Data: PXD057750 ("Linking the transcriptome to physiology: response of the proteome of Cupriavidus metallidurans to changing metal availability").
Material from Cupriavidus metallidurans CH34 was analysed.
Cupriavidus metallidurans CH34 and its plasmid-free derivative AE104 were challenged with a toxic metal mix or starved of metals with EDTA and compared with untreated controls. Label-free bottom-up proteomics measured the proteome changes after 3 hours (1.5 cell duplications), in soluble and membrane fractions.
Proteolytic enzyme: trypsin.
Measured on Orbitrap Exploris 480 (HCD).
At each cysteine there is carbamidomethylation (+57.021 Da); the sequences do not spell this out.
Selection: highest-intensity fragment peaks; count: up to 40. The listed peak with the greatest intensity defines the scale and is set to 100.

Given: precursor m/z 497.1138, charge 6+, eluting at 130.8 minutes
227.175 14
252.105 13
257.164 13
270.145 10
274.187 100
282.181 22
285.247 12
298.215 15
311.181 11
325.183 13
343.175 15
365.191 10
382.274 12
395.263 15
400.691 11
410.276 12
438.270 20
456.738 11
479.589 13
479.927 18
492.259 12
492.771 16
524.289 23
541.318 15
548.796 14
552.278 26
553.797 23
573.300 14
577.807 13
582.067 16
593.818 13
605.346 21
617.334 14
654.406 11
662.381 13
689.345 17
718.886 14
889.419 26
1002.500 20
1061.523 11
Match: MKPALLILNHLEPAHLALIAEHYDVR (90%)
Mods: none
Precursor error: +0.7 ppm
Protein: D-isomer specific 2-hydroxyacid dehydrogenase, NAD-binding (Rmet_5796, Q1LB21)
Organism: Cupriavidus metallidurans
Observed mass: 2976.639 Da
Residues whose order the peaks leave open: M1-L5, I7-A14, H15-L16, A17-L18, A20-E21, Y23-D24, V25-R26
Peak labels: LL internal at 227.175; y2-NH3 at 257.164; y2 at 274.187; PAL internal at 282.181; ALL internal at 298.215; LNH internal at 365.191; PALL internal at 395.263; y6-H2O++ at 400.691; KPAL internal at 410.276; y12+++ at 479.589; y12+++ iso1 at 479.927; b5-NH3 at 524.289; b5 at 541.318; y4 at 552.278; y10++ at 593.818; b6 at 654.406; y5 at 689.345; y12++ at 718.886; y7 at 889.419; y8 at 1002.500